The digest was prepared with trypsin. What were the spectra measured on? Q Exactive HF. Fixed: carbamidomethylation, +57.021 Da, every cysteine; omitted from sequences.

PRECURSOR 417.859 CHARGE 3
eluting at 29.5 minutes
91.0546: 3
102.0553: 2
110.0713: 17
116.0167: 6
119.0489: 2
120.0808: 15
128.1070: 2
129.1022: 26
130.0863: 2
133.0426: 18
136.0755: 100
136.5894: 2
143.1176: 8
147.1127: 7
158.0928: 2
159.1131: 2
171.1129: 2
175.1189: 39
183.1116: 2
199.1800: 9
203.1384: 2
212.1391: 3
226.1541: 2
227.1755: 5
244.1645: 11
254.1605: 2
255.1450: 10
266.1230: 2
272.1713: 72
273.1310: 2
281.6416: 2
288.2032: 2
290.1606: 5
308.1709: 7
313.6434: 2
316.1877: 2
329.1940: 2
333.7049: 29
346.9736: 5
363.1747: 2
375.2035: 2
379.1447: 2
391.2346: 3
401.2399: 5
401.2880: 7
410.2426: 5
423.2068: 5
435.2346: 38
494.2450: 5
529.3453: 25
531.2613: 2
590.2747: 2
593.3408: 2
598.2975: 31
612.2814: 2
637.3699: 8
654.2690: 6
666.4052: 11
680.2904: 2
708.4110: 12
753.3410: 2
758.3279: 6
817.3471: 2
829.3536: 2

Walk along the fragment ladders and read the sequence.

Since the precursor at m/z 417.859 has charge 3+, its neutral mass is 1250.555 Da.

We read the y series from the C-terminus, starting from water plus a proton (19.018):
y1 175.1189: +156.1011 = R
y2 272.1713: +97.0524 = P
y3 435.2346: +163.0633 = Y
y4 598.2975: +163.0629 = Y
y5 758.3279: +160.0304 = C(+57.02)
From the final y ion to the whole peptide (MH+): 493.23 = unidentified residues

With a proton (1.007) as the starting point, the b ladder from the N-terminus reads:
b ion 423.2068: +422.1995 = unidentified residues
b ion 494.2450: +71.0382 = A
b ion 654.2690: +160.0240 = C(+57.02)

Putting the steps together: <422.1995>ACYYPR. This is not a full sequence.

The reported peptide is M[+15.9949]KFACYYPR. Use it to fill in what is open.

- M[+15.9949]KF: calculated 422.199, observed 422.1995
The peptide's calculated mass is 1250.558 Da.

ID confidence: 0.98
Fragment annotation:
  175.1189 y1
  272.1713 y2
  136.5894 y2(2+)
  435.2346 y3
  598.2975 y4
  758.3279 y5
  423.2068 b3
  494.2450 b4
  654.2690 b5
  158.0928 y1-NH3
  254.1605 y2-H2O
  255.1450 y2-NH3
  212.1391 b2-CH4SO
  590.2747 b5-CH4SO
  753.3410 b6-CH4SO
  379.1447 FAC internal
  120.0808 immonium F
  133.0426 immonium C(cam)
  136.0755 immonium Y
Probably mixed in: KAFVFPK (2+), giving y1 147.1127, y2 244.1645, y3 391.2346, b5 593.3408, y5 637.3699, y6 708.4110